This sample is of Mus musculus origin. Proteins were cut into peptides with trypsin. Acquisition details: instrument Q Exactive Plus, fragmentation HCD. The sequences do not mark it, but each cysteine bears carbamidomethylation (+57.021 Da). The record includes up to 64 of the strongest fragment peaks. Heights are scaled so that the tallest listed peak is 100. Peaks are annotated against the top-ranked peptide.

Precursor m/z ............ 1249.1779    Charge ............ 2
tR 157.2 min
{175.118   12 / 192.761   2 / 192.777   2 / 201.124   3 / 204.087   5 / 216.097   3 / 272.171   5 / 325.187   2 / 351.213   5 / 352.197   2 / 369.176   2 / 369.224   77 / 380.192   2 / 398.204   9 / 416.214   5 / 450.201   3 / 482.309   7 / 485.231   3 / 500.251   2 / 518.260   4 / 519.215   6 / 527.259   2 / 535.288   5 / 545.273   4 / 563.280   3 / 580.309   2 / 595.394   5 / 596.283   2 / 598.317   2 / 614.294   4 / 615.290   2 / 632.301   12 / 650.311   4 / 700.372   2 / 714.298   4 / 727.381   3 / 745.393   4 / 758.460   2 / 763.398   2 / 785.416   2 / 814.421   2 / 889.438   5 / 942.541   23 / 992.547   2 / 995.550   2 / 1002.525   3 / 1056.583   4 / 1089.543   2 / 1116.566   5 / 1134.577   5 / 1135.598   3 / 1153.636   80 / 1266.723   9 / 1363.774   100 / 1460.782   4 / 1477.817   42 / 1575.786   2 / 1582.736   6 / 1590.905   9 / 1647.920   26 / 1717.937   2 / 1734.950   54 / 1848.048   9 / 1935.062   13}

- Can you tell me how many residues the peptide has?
  Peptide length = 24 residues.

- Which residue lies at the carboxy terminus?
  R (arginine).

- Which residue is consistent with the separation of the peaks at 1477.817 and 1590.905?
  The interval measures 113.088 and matches leucine or isoleucine (L/I), residue mass 113.084.

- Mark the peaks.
  - 175.118: y1
- 272.171: y2
- 369.224: y3
- 482.309: y4
- 595.394: y5
- 758.460: y6
- 942.541: y8
- 1056.583: y9
- 1153.636: y10
- 1266.723: y11
- 1363.774: y12
- 1477.817: y13
- 1590.905: y14
- 1647.920: y15
- 1734.950: y16
- 1848.048: y17
- 1935.062: y18
- 450.201: b5
- 563.280: b6
- 650.311: b7
- 763.398: b8
- 1134.577: b12
- 351.213: y3-H2O
- 352.197: y3-NH3
- 1460.782: y13-NH3
- 1717.937: y16-NH3
- 545.273: b6-H2O
- 632.301: b7-H2O
- 745.393: b8-H2O
- 889.438: b10-H2O
- 1002.525: b11-H2O
- 1116.566: b12-H2O
- 535.288: a6
- 201.124: int. LS
- 216.097: int. TGG
- 325.187: int. LNP

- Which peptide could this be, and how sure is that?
  FSTGGLSISGLNPLPNPSYLLPPR, 99%